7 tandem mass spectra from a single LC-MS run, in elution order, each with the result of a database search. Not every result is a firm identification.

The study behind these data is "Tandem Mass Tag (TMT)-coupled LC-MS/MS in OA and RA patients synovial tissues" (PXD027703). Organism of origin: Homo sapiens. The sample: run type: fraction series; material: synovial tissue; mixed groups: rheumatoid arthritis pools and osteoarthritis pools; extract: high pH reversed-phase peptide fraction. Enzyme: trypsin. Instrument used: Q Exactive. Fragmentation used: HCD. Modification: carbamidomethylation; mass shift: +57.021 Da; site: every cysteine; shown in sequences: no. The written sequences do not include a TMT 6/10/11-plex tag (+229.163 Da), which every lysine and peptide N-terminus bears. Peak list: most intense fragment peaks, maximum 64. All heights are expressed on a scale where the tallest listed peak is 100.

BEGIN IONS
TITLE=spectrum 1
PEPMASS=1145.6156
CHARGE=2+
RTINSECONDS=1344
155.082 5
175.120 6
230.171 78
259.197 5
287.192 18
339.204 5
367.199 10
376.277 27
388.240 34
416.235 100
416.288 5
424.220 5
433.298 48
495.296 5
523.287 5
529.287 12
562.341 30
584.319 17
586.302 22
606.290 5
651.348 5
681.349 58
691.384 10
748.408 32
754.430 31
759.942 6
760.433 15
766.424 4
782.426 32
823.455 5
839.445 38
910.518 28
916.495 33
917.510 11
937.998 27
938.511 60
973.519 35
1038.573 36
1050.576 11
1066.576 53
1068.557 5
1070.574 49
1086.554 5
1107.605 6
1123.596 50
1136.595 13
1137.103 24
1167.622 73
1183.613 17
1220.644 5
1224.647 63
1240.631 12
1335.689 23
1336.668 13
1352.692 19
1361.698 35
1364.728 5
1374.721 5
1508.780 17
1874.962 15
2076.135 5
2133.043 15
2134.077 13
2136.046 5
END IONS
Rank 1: GEP(ox)GPVGVQGPPGPAGEEGK [probable]
Intensity explained: 81%
From protein: Collagen alpha-1(I) chain (COL1A1, P02452)
Protein positions: 449-468
Neutral mass: 2289.217 Da
Identified fragments:
* 155.082 = internal GP
* 230.171 = intact tag
* 259.197 = a1
* 287.192 = b1
* 367.199 = internal P(ox)GPV
* 376.277 = y1
* 388.240 = a2
* 416.235 = b2
* 424.220 = internal P(ox)GPVG
* 433.298 = y2
* 523.287 = internal P(ox)GPVGV
* 529.287 = b3
* 562.341 = y3
* 584.319 = y10^2
* 586.302 = b4
* 691.384 = y4
* 748.408 = y5
* 754.430 = a6
* 782.426 = b6
* 839.445 = b7
* 910.518 = a8
* 916.495 = y7
* 937.998 = y18^2
* 938.511 = b8
* 973.519 = y8
* 1038.573 = a9
* 1066.576 = b9
* 1070.574 = y9
* 1123.596 = b10
* 1136.595 = precursor-H2O^2
* 1137.103 = precursor-NH3^2
* 1167.622 = y10
* 1220.644 = b11
* 1224.647 = y11
* 1335.689 = y12-NH3
* 1352.692 = y12
* 1374.721 = b13
* 1508.780 = y14
* 1874.962 = y18

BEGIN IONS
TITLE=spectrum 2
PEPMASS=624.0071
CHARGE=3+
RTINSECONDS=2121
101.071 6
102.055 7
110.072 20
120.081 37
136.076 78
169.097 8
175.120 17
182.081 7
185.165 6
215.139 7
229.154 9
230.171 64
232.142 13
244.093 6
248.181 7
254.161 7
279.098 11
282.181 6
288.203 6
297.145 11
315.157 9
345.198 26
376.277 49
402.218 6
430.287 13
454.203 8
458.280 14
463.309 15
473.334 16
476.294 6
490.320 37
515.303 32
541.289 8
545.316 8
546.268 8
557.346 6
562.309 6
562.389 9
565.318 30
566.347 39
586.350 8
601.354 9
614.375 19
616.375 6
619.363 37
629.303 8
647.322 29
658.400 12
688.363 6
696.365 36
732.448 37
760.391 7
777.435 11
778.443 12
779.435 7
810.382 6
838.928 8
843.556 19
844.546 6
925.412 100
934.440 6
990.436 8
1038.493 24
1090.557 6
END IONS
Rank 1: GDSGTYDLVLENK at M+1 [confident]
Intensity explained: 45%
From protein: Titin (TTN, Q8WZ42)
Protein positions: 31127-31139
Neutral mass: 1868.999 Da (M+1 peak)
Identified fragments:
* 102.055 = Imm-E
* 136.076 = Imm-Y
* 230.171 = intact tag
* 376.277 = y1
* 402.218 = b2
* 490.320 = y2
* 546.268 = b4
* 601.354 = y3-H2O
* 619.363 = y3
* 629.303 = b5-H2O
* 647.322 = b5
* 732.448 = y4
* 810.382 = b6
* 925.412 = b7
* 1038.493 = b8

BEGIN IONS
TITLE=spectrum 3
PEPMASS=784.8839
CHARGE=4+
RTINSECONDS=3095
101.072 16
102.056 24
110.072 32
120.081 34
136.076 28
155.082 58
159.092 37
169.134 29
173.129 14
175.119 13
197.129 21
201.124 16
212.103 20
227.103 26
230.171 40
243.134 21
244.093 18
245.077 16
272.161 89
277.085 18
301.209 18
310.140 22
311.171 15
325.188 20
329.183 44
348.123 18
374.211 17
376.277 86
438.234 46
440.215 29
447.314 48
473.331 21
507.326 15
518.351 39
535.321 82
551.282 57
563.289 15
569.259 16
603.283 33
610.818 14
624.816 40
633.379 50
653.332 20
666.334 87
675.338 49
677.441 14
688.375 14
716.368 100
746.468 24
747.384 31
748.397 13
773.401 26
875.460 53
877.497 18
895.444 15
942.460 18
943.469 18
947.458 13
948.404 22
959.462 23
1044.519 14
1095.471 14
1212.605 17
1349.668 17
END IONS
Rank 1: APHPDQPEFTPVQDELEAM(ox)ELWGPGV at M+2 [likely]; else APHPDQPEFTPVQDELEAMELW(ox)GPGV at M+2 [unlikely]
From protein: Collagen alpha-1(XIV) chain (COL14A1, Q05707)
Protein positions: 1771-1796
Neutral mass: 3135.506 Da (M+2 peak)
Identified fragments (top candidate):
* 101.072 = Imm-Q
* 102.056 = Imm-E
* 110.072 = Imm-H
* 120.081 = Imm-F
* 159.092 = Imm-W
* 212.103 = internal GPG
* 230.171 = intact tag
* 272.161 = y3
* 301.209 = b1
* 311.171 = y4-H2O
* 325.188 = internal PVQ
* 329.183 = y4
* 348.123 = internal EAM(ox)
* 438.234 = b6^2
* 440.215 = internal PVQD
* 507.326 = a3
* 535.321 = b3
* 551.282 = b8^2
* 569.259 = internal PVQDE
* 624.816 = b9^2
* 666.334 = b10-H2O^2
* 675.338 = b10^2
* 773.401 = b12^2
* 875.460 = b6
* 959.462 = b15^2
* 1349.668 = b10

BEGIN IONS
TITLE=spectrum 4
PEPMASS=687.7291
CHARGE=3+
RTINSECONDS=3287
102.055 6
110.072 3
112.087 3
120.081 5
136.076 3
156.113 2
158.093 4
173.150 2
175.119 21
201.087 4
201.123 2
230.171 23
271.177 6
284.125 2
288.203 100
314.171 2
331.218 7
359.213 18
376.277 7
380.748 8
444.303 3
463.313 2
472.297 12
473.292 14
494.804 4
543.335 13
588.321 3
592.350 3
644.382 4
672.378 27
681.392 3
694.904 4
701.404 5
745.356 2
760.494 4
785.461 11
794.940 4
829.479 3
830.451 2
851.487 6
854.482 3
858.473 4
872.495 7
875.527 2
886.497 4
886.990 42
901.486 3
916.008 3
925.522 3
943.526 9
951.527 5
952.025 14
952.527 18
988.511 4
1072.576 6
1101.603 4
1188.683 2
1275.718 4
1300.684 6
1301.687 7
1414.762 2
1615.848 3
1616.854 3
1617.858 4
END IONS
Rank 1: ELAELSAELDKDLR at M+1 [confident]
Intensity explained: 79%
From protein: Vinexin (SORBS3, O60504)
Protein positions: 278-291
Neutral mass: 2060.165 Da (M+1 peak)
Identified fragments:
* 102.055 = Imm-E
* 112.087 = Imm-R-NH3
* 158.093 = y1-NH3
* 175.119 = y1
* 201.087 = internal AE
* 201.123 = internal LS
* 230.171 = intact tag
* 271.177 = y2-NH3
* 288.203 = y2
* 314.171 = internal LAE
* 331.218 = a1
* 359.213 = b1
* 380.748 = y4^2
* 444.303 = a2
* 472.297 = b2
* 473.292 = internal DK
* 494.804 = y6^2
* 543.335 = b3
* 588.321 = internal DKD
* 644.382 = a4
* 672.378 = b4
* 681.392 = precursor-H2O^3
* 694.904 = y10^2
* 701.404 = internal LDKD
* 760.494 = y4
* 785.461 = b5
* 794.940 = y12^2
* 829.479 = b11^2
* 851.487 = y13^2
* 854.482 = b6-H2O
* 872.495 = b6
* 886.990 = b12^2
* 925.522 = b7-H2O
* 943.526 = b7
* 1072.576 = b8
* 1188.683 = y8
* 1275.718 = y9
* 1300.684 = b10
* 1301.687 = b10+i

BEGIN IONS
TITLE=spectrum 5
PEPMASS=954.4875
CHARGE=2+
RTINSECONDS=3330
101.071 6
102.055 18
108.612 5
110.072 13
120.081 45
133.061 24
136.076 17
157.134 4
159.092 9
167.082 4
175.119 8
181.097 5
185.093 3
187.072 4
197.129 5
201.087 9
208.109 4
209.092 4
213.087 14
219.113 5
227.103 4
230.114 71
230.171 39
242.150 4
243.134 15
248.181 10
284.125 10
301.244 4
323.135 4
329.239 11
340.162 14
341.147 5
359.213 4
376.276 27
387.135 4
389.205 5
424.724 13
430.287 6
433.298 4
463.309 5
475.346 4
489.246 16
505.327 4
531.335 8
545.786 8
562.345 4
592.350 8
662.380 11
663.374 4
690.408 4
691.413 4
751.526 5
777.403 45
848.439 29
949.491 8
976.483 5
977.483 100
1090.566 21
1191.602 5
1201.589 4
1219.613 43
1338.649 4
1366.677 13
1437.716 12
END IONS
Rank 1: VTTMDAELEFAIQPN [confident]
Intensity explained: 70%
Neutral mass: 1906.960 Da
Identified fragments:
* 101.071 = Imm-Q
* 102.055 = Imm-E
* 120.081 = Imm-F
* 133.061 = y1
* 187.072 = internal DA
* 201.087 = internal AE
* 213.087 = y2-NH3
* 219.113 = internal FA
* 230.114 = y2
* 230.171 = intact tag
* 242.150 = internal IQ
* 243.134 = internal EL
* 301.244 = a1
* 329.239 = b1
* 340.162 = y3-H2O
* 341.147 = y3-NH3
* 430.287 = b2
* 531.335 = b3
* 662.380 = b4
* 777.403 = b5
* 848.439 = b6
* 949.491 = a7
* 977.483 = b7
* 1090.566 = b8
* 1219.613 = b9
* 1366.677 = b10
* 1437.716 = b11

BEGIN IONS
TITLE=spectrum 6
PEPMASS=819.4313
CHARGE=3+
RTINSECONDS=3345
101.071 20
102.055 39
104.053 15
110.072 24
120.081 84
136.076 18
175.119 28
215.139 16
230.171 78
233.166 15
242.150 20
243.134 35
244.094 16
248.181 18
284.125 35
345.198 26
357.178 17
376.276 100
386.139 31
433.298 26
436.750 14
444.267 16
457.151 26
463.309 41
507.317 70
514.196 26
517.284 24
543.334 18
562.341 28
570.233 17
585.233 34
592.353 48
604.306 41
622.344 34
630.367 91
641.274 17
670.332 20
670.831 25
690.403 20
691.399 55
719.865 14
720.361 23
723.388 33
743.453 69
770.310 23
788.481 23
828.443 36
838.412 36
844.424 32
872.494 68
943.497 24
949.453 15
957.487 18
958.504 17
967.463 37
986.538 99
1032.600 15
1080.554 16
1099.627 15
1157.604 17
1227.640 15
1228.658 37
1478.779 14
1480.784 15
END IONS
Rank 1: GETILENIEFLEDTDMK at M+1 [confident]
Intensity explained: 51%
From protein: Vascular cell adhesion protein 1 (VCAM1, P19320)
Protein positions: 443-459
Neutral mass: 2455.272 Da (M+1 peak)
Identified fragments:
* 102.055 = Imm-E
* 104.053 = Imm-M
* 120.081 = Imm-F
* 215.139 = internal TI
* 230.171 = intact tag
* 243.134 = internal LE
* 244.094 = internal EN
* 357.178 = internal LEN
* 376.276 = y1
* 507.317 = y2
* 517.284 = b3
* 622.344 = y3
* 630.367 = b4
* 723.388 = y4
* 743.453 = b5
* 838.412 = y5
* 872.494 = b6
* 949.453 = y6-H2O
* 967.463 = y6
* 986.538 = b7
* 1080.554 = y7
* 1099.627 = b8
* 1228.658 = b9

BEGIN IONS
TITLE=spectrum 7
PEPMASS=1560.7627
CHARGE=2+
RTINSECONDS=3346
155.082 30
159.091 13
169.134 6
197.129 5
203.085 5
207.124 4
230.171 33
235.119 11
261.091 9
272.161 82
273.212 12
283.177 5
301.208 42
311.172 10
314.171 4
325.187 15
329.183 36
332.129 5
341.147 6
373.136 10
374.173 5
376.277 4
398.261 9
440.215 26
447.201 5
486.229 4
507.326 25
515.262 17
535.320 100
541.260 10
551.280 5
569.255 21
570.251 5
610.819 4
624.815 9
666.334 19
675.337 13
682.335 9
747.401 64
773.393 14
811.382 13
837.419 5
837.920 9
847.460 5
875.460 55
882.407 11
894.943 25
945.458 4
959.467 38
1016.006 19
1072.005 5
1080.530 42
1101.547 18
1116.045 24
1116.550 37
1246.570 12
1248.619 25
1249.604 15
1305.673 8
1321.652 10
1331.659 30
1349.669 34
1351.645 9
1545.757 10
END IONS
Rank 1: APHPDQPEFTPVQDELEAMELWGPGV at M+2 [confident]
Intensity explained: 82%
From protein: Collagen alpha-1(XIV) chain (COL14A1, Q05707)
Protein positions: 1771-1796
Neutral mass: 3119.511 Da (M+2 peak)
Identified fragments:
* 155.082 = internal GP
* 159.091 = Imm-W
* 169.134 = internal PV-CO
* 197.129 = internal PV
* 203.085 = internal AM
* 207.124 = internal PH-CO
* 230.171 = intact tag
* 235.119 = internal PH
* 261.091 = internal ME
* 272.161 = y3
* 273.212 = a1
* 301.208 = b1
* 311.172 = y4-H2O
* 314.171 = internal LEA
* 325.187 = internal PVQ
* 329.183 = y4
* 332.129 = internal EAM
* 341.147 = internal PDQ
* 373.136 = internal QDE
* 374.173 = internal PEF
* 398.261 = b2
* 440.215 = internal PVQD
* 447.201 = internal PHPD
* 507.326 = a3
* 515.262 = y5
* 535.320 = b3
* 569.255 = internal PVQDE
* 747.401 = b5
* 847.460 = a6
* 875.460 = b6
* 894.943 = b14^2
* 959.467 = y9
* 1016.006 = b16^2
* 1072.005 = b17-NH3^2
* 1080.530 = b17^2
* 1101.547 = b8
* 1116.045 = b18^2
* 1116.550 = b18^2+i
* 1248.619 = b9
* 1331.659 = b10-H2O
* 1349.669 = b10